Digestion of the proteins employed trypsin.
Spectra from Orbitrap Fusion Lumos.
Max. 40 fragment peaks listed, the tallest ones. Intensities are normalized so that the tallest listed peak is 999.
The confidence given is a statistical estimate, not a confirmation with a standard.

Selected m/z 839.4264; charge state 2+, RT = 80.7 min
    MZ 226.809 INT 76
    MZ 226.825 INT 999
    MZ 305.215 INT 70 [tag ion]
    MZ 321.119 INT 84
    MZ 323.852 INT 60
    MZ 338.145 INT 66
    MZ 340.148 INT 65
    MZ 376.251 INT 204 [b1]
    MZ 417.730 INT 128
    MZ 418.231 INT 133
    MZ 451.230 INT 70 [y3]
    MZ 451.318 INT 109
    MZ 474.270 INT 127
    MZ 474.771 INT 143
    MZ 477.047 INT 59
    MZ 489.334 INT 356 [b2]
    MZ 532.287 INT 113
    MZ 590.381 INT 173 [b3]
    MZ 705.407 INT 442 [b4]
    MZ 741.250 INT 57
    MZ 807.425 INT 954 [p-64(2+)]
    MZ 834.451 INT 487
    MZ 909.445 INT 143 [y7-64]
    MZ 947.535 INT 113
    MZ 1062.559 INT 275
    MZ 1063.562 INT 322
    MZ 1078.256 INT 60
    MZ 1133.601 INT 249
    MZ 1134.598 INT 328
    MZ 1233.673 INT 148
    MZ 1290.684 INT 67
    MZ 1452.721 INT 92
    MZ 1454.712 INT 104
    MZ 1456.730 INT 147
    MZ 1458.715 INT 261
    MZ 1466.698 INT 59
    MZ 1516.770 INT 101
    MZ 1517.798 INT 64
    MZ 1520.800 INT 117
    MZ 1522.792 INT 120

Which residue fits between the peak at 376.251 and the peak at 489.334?
The spacing comes out at 113.083. That corresponds to leucine or isoleucine (L/I), residue mass 113.084.

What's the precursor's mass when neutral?
Mass (neutral) 1676.838 Da, computed as (m/z − 1.00728) × 2.

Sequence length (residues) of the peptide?
The peptide is 11 residues long.

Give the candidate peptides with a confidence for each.
(tmtpro)-ALTDFM(ox)VEFER, 99%

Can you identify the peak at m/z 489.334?
Assignment for m/z 489.334: b2, i.e. the first 2 residues (AL), charge 1+.

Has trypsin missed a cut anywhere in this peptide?
No.